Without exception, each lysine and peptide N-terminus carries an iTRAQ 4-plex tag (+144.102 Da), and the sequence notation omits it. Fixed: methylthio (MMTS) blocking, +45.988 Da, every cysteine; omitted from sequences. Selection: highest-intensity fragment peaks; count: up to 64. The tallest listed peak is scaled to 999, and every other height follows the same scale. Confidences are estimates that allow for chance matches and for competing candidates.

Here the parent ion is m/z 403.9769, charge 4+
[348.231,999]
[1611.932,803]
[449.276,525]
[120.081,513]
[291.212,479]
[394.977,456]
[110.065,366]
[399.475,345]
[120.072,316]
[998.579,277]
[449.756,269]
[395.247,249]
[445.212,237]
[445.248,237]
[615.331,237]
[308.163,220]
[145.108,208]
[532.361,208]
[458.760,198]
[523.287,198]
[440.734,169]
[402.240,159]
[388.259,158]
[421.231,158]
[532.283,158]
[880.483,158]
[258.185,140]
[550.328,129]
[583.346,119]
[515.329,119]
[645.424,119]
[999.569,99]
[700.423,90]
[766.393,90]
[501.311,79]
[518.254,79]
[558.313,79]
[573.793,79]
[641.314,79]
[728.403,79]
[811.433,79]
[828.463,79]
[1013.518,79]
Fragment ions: 291.212 is y_1, 348.231 is y_2, 449.276 is y_3, 550.328 is y_4, 998.579 is y_8, 558.313 is b_3, 615.331 is b_4, 728.403 is b_5, 458.760 is b_7^2, 532.283 is b_8^2, 449.756 is b_7-18^2, 523.287 is b_8-18^2, 573.793 is b_9-18^2, 700.423 is a_5, 399.475 is precursor-18^4, 120.081 is immonium F, 145.108 is intact tag
What it could be:
  YHLGLTSFTTGK [0.99]
Molecular formula: C69[13C]6H117N17[15N]2O20
Error: -4.9 ppm
Intensity explained: 49%
Bonds covered: 8 of 11
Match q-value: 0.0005
From protein: small monomeric GTPase (At3g62560, A0A384KBH8)
Residues: 144-155
Protein's organism: Arabidopsis thaliana

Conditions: The sample analysed here came from Arabidopsis thaliana. The sample: material: root; fraction: SCX fraction 48. Peptides were produced with trypsin as the protease. The mass spectrometer was TripleTOF 5600.